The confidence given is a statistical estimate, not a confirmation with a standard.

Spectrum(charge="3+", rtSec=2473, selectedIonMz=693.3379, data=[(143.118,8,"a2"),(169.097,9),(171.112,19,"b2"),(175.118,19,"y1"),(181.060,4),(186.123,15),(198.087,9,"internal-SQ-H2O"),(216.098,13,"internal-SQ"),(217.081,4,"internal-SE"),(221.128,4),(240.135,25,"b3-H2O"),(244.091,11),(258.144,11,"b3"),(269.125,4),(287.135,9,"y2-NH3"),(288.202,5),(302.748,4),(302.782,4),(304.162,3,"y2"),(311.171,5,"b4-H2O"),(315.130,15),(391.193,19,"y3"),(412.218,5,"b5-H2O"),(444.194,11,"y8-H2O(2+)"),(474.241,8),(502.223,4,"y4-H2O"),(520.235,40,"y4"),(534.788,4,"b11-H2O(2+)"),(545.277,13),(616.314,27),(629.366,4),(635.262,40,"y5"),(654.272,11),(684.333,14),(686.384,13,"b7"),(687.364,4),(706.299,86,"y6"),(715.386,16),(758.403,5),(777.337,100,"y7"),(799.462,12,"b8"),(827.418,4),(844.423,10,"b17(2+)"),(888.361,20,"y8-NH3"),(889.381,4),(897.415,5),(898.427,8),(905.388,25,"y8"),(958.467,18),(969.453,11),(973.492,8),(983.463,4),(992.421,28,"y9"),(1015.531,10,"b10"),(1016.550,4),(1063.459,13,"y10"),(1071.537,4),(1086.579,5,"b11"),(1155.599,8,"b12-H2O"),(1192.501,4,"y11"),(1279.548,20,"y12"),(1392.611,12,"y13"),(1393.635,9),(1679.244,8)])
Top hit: LGSATAK(cam)LSEASQAADESER [likely]
Measured neutral mass: 2076.992 Da

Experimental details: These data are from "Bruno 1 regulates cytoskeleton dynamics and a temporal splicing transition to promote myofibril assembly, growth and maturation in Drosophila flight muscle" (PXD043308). Species sampled: Drosophila melanogaster. Sample details: material: flight muscle. enzyme=trypsin. Peptides were fragmented with HCD and the spectra were recorded on Q Exactive HF.